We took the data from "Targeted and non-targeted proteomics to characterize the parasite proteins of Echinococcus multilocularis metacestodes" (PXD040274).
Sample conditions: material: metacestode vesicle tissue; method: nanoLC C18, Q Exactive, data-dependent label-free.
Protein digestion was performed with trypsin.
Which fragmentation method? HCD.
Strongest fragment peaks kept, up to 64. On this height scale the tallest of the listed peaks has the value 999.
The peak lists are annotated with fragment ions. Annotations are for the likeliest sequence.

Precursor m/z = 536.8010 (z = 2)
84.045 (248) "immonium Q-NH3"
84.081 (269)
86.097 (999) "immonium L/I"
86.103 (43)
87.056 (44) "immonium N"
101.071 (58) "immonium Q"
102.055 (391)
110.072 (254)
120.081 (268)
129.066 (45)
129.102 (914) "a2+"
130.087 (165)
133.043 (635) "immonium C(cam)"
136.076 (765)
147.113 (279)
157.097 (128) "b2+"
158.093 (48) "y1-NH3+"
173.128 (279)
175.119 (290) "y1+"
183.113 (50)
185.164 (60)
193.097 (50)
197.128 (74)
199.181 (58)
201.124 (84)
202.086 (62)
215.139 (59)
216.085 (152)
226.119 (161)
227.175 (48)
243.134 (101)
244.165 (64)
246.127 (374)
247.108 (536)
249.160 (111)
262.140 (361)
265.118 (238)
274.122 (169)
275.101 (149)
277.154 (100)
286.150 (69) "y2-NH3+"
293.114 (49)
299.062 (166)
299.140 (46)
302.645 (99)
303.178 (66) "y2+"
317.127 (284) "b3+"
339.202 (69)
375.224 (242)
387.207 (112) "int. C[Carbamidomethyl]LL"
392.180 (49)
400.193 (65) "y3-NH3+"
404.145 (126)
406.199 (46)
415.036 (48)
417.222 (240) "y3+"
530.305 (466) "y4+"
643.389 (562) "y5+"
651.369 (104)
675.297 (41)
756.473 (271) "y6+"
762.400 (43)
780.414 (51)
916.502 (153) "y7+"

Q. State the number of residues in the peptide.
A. It contains 9 residues.

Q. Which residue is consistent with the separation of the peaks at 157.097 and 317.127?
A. Here the gap is 160.030, a match for cysteine (C) with carbamidomethylation with its residue mass of 160.031.

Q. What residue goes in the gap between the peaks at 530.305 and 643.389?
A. Measured gap 113.084 versus residue mass 113.084: a match to leucine or isoleucine (L/I).

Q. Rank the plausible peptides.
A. GVC[Carbamidomethyl]LLINQR (high)

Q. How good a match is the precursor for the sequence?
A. Expected m/z 536.8002; deviation +1.4 ppm.